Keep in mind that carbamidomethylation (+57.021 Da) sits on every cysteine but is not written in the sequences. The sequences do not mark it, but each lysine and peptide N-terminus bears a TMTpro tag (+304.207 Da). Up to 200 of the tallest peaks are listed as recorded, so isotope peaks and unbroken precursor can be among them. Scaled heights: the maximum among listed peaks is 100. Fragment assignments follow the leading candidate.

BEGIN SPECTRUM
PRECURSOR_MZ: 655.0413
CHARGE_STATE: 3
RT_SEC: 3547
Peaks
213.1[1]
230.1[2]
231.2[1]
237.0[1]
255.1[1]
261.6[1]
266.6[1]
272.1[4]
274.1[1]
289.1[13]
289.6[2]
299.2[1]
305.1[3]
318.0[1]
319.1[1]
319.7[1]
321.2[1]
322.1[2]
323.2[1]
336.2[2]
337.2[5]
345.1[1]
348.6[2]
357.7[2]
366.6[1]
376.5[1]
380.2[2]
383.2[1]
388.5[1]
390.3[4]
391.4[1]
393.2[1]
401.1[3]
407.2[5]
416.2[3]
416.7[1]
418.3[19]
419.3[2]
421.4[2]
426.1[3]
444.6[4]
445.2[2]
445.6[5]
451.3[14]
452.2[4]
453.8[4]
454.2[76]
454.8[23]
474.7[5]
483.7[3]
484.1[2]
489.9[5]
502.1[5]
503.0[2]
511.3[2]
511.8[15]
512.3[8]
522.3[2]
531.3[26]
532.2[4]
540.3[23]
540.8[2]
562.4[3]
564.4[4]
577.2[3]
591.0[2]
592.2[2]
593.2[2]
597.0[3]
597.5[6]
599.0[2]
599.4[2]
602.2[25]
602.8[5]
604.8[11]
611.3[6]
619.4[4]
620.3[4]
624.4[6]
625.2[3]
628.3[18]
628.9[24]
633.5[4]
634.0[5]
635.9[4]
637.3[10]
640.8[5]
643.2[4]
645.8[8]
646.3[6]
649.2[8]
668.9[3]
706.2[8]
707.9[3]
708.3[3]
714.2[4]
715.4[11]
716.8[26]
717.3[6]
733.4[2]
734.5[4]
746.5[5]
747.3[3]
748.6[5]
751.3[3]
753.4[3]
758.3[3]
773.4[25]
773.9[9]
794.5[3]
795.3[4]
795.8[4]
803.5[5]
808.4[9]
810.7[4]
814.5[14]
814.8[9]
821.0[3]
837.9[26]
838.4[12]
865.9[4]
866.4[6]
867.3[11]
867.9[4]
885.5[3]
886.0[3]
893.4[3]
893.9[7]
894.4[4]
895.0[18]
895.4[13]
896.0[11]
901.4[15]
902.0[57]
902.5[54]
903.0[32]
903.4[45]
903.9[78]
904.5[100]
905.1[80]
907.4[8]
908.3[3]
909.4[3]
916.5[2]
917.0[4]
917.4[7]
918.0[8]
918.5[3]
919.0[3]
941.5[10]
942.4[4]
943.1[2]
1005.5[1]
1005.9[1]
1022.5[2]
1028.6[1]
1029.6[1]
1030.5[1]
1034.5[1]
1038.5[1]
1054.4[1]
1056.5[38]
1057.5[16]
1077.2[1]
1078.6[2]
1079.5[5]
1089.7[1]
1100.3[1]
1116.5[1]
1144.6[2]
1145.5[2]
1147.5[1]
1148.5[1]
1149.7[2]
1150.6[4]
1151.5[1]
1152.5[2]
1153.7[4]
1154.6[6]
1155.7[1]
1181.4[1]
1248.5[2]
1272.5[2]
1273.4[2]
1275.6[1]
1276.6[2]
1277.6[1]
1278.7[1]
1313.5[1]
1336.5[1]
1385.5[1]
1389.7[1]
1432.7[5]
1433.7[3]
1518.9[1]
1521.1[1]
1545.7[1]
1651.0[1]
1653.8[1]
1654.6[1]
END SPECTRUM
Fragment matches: y2 +NR at 289.1 | y5 +GKE at 907.4 | y5 2+ at 454.2 | y6 2+ +D at 511.8 | y8 +PE at 1248.5 | y10 +PS at 1432.7 | y10 2+ at 716.8 | b2 +IL at 531.3 | b3 +P at 628.3 | b4 +S at 715.4 | b6 +PE at 941.5 | b7 +D at 1056.5 | b10 2+ +GKE at 837.9 | b11 2+ +N at 895.0 | a1 at 390.3 | b1 or y3 at 418.3 | y11 2+ or b9 2+ at 773.4 | b2 iso1 at 532.2 | y5 iso1 at 908.3 | b6 iso1 at 942.4 | b7 iso1 at 1057.5 | y10 iso1 at 1433.7
Candidate peptides:
1. ILPSPEDGKENR	0.99
Modified residues: only the fixed ones | Formula: C73[13C]14H145N19[15N]4O27 | Calculated monoisotopic mass: 1962.1031 Da | Precursor error: -0.5 ppm | Share of listed intensity explained: 25% | Bond coverage: 7 of 11 | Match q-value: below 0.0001 | Protein: Aldehyde dehydrogenase (KY5_4437, A0A291QDC7) | Position in protein: 127-138

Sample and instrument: The sample derives from Streptomyces formicae. Sample details: material: whole-cell biomass; medium: SFM agar; time: 5 days growth. Enzyme used for proteolysis: trypsin. For these measurements the instrument was Orbitrap Eclipse and fragmentation was done by CID. Fragment tolerance: 0.5 m/z.